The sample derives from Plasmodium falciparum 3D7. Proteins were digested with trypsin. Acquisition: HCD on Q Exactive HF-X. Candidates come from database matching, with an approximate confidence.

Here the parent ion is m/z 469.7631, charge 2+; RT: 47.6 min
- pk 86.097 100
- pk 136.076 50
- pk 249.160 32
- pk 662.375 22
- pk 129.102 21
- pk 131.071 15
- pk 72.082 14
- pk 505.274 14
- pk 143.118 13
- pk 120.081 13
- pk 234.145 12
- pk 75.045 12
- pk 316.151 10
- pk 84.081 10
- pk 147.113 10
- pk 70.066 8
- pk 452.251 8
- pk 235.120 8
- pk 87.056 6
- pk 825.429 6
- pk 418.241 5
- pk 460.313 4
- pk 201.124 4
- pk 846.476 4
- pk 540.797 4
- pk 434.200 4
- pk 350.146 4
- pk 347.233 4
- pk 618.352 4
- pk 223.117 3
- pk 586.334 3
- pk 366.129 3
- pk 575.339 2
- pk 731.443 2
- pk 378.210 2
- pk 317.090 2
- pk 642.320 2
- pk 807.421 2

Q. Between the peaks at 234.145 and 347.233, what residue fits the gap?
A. A difference of 113.088 is observed; it matches leucine or isoleucine (L/I), residue mass 113.084.

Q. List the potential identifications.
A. LYSDILSK 0.99

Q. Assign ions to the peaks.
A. 147.11 [y1], 234.15 [y2], 347.23 [y3], 460.31 [y4], 575.34 [y5], 662.38 [y6], 825.43 [y7], 129.10 [y1-18], 807.42 [y7-18], 249.16 [a2], 201.12 [int. LS], 316.15 [int. SDI], 366.13 [int. YSD], 84.08 [imm(K-17)], 86.10 [imm(L/I)], 136.08 [imm(Y)]

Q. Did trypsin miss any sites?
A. No missed sites.

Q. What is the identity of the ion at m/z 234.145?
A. m/z 234.145 is assigned as y2, that is, the last 2 residues (SK), charge 1+.